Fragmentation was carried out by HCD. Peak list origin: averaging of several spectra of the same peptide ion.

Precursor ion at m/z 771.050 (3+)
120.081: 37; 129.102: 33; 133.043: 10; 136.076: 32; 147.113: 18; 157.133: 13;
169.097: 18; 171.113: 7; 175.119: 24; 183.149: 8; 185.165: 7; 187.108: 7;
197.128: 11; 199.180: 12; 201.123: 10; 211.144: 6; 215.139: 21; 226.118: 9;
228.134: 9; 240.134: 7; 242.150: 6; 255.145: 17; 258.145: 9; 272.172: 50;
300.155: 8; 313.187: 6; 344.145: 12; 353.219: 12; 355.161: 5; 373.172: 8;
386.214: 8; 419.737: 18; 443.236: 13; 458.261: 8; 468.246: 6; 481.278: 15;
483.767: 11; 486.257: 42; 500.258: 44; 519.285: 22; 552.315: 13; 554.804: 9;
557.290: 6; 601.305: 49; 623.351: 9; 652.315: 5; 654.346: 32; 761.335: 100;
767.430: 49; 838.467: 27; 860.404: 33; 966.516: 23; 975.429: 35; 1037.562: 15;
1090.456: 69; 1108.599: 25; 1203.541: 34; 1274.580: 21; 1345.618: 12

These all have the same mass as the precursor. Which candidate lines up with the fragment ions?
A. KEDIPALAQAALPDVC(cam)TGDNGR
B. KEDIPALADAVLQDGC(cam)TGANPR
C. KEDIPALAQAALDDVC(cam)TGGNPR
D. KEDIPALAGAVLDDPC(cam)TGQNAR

Option C, KEDIPALAQAALDDVC(cam)TGGNPR. b and y ions matched in the spectrum: 18 for A, 10 for B, 26 for C and 11 for D.

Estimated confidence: 99%
Marked peaks: 133.043 C(cam) immonium, 169.097 int(PA), 175.119 y1, 183.149 int(IP-CO), 211.144 int(IP), 240.134 b2-H2O, 255.145 y2-NH3, 258.145 b2, 272.172 y2, 300.155 int(ALD), 313.187 int(LAQ), 344.145 int(LDD), 353.219 int(PALA), 355.161 b3-H2O, 373.172 b3, 386.214 y3, 419.737 b8++, 443.236 y4, 458.261 a4, 468.246 b4-H2O, 481.278 int(PALAQ), 483.767 b9++, 486.257 b4, 500.258 y5, 519.285 b10++, 552.315 int(PALAQA), 554.804 b11++, 601.305 y6, 654.346 b6, 761.335 y7, 767.430 b7, 838.467 b8, 860.404 y8, 966.516 b9, 975.429 y9, 1037.562 b10, 1090.456 y10, 1108.599 b11, 1203.541 y11, 1274.580 y12, 1345.618 y13